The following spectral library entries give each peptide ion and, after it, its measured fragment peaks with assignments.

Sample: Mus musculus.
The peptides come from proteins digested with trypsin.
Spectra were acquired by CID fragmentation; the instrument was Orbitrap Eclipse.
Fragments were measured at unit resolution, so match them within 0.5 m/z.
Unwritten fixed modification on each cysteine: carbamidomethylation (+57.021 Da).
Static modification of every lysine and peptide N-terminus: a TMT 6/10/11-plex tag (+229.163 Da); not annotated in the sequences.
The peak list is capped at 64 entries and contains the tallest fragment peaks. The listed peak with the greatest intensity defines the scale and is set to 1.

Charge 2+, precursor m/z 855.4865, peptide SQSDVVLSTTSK
'317.2' '0.07' b1;
'376.3' '0.26' y1;
'377.3' '0.08' y1 isotope;
'463.3' '0.14' y2;
'550.4' '0.06';
'564.7' '0.07';
'647.2' '0.92' b4;
'648.2' '0.39' b4 isotope;
'665.2' '0.16' y4;
'666.2' '0.13';
'734.0' '0.08';
'746.2' '0.38' b5;
'747.3' '0.28';
'752.5' '0.43' y5;
'753.4' '0.19' y5 isotope;
'777.4' '0.06';
'785.1' '0.15';
'789.3' '0.08';
'801.8' '0.09';
'802.5' '0.15';
'812.7' '0.06';
'815.6' '0.08';
'820.2' '0.06';
'821.2' '0.08';
'822.8' '0.07';
'823.7' '0.43';
'824.6' '0.07';
'829.1' '0.15';
'832.0' '0.08';
'834.2' '0.68';
'837.9' '0.50';
'845.3' '0.21' b6;
'846.8' '1.00';
'865.3' '0.20' y6;
'866.4' '0.26';
'882.3' '0.06';
'921.3' '0.10';
'922.4' '0.11';
'923.3' '0.08';
'958.2' '0.10';
'958.6' '0.09' b7;
'959.4' '0.40';
'964.5' '0.25' y7;
'965.4' '0.33';
'966.3' '0.06';
'1045.4' '0.09' b8;
'1046.5' '0.15' y8-NH3;
'1063.4' '0.27' y8;
'1064.4' '0.65';
'1092.6' '0.06';
'1128.3' '0.07';
'1159.6' '0.07';
'1179.6' '0.07';
'1230.5' '0.06' b10-NH3;
'1266.6' '0.19';
'1335.5' '0.10';
'1353.6' '0.07';
'1394.6' '0.06';
'1481.8' '0.09';
'1552.7' '0.18';
'1553.8' '0.30';
'1554.8' '0.07';
'1555.7' '0.17';
'1556.8' '0.21'
ID confidence: 99%

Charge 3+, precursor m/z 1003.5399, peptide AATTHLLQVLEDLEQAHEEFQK
'376.3' '0.27' y1;
'469.4' '0.16' b7++;
'533.2' '0.33' b8++;
'534.0' '0.22';
'574.2' '0.19' b4;
'582.7' '0.17';
'583.2' '0.29';
'614.8' '0.19';
'651.2' '0.38' y3;
'703.7' '0.18';
'704.4' '0.21';
'711.2' '0.15' b5;
'744.6' '0.48';
'761.2' '0.39';
'761.8' '0.53' b12++;
'780.4' '0.49' y4;
'781.4' '0.17' y4 isotope;
'818.2' '0.24' b13++;
'824.3' '0.22' b6;
'882.7' '0.47' b14++;
'909.5' '0.57' y5;
'910.5' '0.33' y5 isotope;
'923.3' '0.17' y13++;
'937.4' '0.27' b7 or b15-H2O++;
'938.5' '0.16';
'947.0' '0.71' b15++;
'951.5' '0.26';
'952.6' '0.23';
'959.5' '0.20';
'968.3' '0.89';
'972.0' '0.34';
'972.9' '0.28';
'973.9' '0.16';
'976.9' '0.44';
'977.8' '0.19';
'982.4' '1.00' b16++;
'985.7' '0.33';
'986.7' '0.19';
'991.9' '0.20';
'1036.9' '0.18' y15++;
'1046.3' '0.60' y6;
'1047.4' '0.46' y6 isotope;
'1048.3' '0.24';
'1065.5' '0.18' b8;
'1093.4' '0.16' y16++;
'1114.9' '0.25' b18++;
'1115.6' '0.36';
'1117.5' '0.40' y7;
'1118.5' '0.21' y7 isotope;
'1149.9' '0.21' y17++;
'1164.7' '0.21' b9;
'1179.7' '0.30' b19++;
'1180.4' '0.15';
'1245.8' '0.26';
'1246.9' '0.36';
'1303.4' '0.21';
'1317.8' '0.30';
'1374.6' '0.17' y9;
'1390.5' '0.41';
'1426.6' '0.42';
'1427.5' '0.26';
'1428.3' '0.20';
'1521.7' '0.22' b12;
'1523.0' '0.24'
ID confidence: 99%

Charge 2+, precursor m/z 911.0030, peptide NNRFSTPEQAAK
'376.3' '0.21' y1;
'447.3' '0.15' y2;
'518.4' '0.08' y3;
'572.3' '0.07';
'597.3' '0.05' b3-NH3;
'614.5' '0.09';
'628.4' '0.05' y4-H2O;
'629.3' '0.09' y4-NH3;
'646.4' '0.25' y4;
'652.4' '0.07' b9++;
'687.8' '0.07' b10++;
'723.5' '0.07' b11++;
'730.8' '0.05';
'739.5' '0.07' y11++;
'787.2' '0.06';
'787.8' '0.06';
'823.7' '0.13';
'825.0' '0.07';
'831.9' '0.28';
'832.8' '0.07';
'833.7' '0.23';
'848.7' '0.12';
'857.3' '0.15';
'866.6' '0.06';
'872.4' '0.54' y6;
'873.5' '0.05' y6 isotope;
'878.8' '0.42';
'880.6' '0.48';
'884.4' '0.08';
'886.8' '0.04';
'888.8' '0.82';
'889.9' '0.21';
'893.6' '0.67';
'894.6' '0.06';
'896.1' '0.05';
'902.3' '1.00' precursor-H2O++;
'903.1' '0.06';
'921.7' '0.06';
'931.5' '0.10' b6-H2O;
'932.5' '0.08';
'949.4' '0.15' b6;
'973.5' '0.10' y7;
'1060.5' '0.11' y8;
'1147.4' '0.05';
'1158.4' '0.06' b8-NH3;
'1175.5' '0.42' b8;
'1207.6' '0.15' y9;
'1303.6' '0.11' b9;
'1346.6' '0.07';
'1374.6' '0.10' b10;
'1417.7' '0.07' a11;
'1445.7' '0.31' b11;
'1463.8' '0.11';
'1591.7' '0.12';
'1645.6' '0.07';
'1646.8' '0.09';
'1648.6' '0.06';
'1649.8' '0.05';
'1662.7' '0.21';
'1663.4' '0.15';
'1663.9' '0.16';
'1664.7' '0.14';
'1665.7' '0.32';
'1666.8' '0.28'
ID confidence: 99%

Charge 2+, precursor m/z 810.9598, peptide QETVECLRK
'230.2' '0.03';
'330.2' '0.04' a1;
'358.2' '0.09' b1;
'376.3' '0.17' y1;
'459.3' '0.05' a2;
'486.8' '0.02';
'487.3' '0.17' b2;
'532.5' '0.03' y2;
'544.2' '0.02';
'567.8' '0.11' y7++;
'588.2' '0.11' b3;
'623.4' '0.12' b8++ or y8-H2O++;
'632.3' '0.39' y8++;
'645.4' '0.05' y3;
'669.3' '0.03' b4-H2O;
'687.3' '0.11' b4;
'696.3' '0.02';
'723.6' '0.08';
'724.9' '0.05';
'732.2' '0.21';
'733.1' '0.08';
'733.9' '0.12';
'756.3' '0.03';
'757.1' '0.04';
'765.4' '0.25';
'771.9' '0.10';
'777.9' '0.06';
'779.0' '0.20';
'780.0' '0.03';
'780.9' '0.29';
'783.9' '0.03';
'788.4' '0.31' y4-NH3 or a5;
'789.1' '0.09';
'789.9' '0.09';
'792.8' '0.03';
'793.8' '0.25';
'799.2' '0.03';
'802.2' '1.00' precursor-H2O++;
'805.4' '0.07' y4;
'816.4' '0.03' b5;
'917.3' '0.03' y5-NH3;
'934.4' '0.11' y5;
'976.3' '0.03' b6;
'1033.5' '0.09' y6;
'1089.4' '0.05' b7;
'1106.5' '0.02';
'1117.3' '0.03';
'1134.5' '0.25' y7;
'1135.6' '0.03' y7 isotope;
'1203.4' '0.05';
'1245.5' '0.19' b8;
'1246.5' '0.05';
'1263.7' '0.27' y8;
'1374.6' '0.04';
'1391.7' '0.10';
'1445.6' '0.04';
'1446.7' '0.04';
'1448.6' '0.06';
'1449.6' '0.03';
'1462.7' '0.17';
'1463.7' '0.24';
'1464.7' '0.12';
'1465.7' '0.18';
'1466.8' '0.21'
ID confidence: 99%